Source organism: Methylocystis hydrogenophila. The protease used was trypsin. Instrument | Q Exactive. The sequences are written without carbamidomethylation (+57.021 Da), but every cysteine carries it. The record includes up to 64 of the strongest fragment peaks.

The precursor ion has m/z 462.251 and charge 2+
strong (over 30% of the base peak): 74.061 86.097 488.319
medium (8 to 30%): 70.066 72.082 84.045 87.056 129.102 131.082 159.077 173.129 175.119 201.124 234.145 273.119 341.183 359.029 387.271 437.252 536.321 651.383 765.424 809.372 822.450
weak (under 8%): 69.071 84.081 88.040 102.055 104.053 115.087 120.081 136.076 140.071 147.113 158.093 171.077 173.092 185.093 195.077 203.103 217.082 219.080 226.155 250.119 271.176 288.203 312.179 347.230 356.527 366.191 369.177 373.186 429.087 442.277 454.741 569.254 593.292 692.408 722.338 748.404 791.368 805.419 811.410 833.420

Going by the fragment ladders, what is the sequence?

Precursor m/z 462.251 at 2+ works out to 922.487 Da neutral mass.

y-ion ladder, read starting at the C-terminus, from H2O plus a proton (19.018):
y1 175.119: +156.101 = R
y2 288.203: +113.084 = L/I
y3 387.271: +99.068 = V
y4 488.319: +101.048 = T
y5 651.383: +163.064 = Y
y6 765.424: +114.041 = N
y7 822.450: +57.026 = G
Last y ion to whole peptide (MH+): 101.04 = T

b ions in order from the N-terminus, measured from a proton (1.007):
b2 159.077: +158.070 = a gap that fits A + S, or G + T (order open)
b3 273.119: +114.042 = N

Match: TGNYTVLR, calculated mass 922.487 Da. Telling L from I takes more than these masses.

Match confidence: high, 99%
Assigned peaks:
86.097 → imm L/I
74.061 → a(1)
488.319 → y(4)
72.082 → imm V
651.383 → y(5)
87.056 → imm N
159.077 → b(2)
175.119 → y(1)
131.082 → a(2)
387.271 → y(3)
765.424 → y(6)
173.129 → int. TV-CO
273.119 → b(3)
822.450 → y(7)
201.124 → int. TV
136.076 → imm Y
805.419 → y(7)-NH3
288.203 → y(2)
748.404 → y(6)-NH3
271.176 → y(2)-NH3
158.093 → y(1)-NH3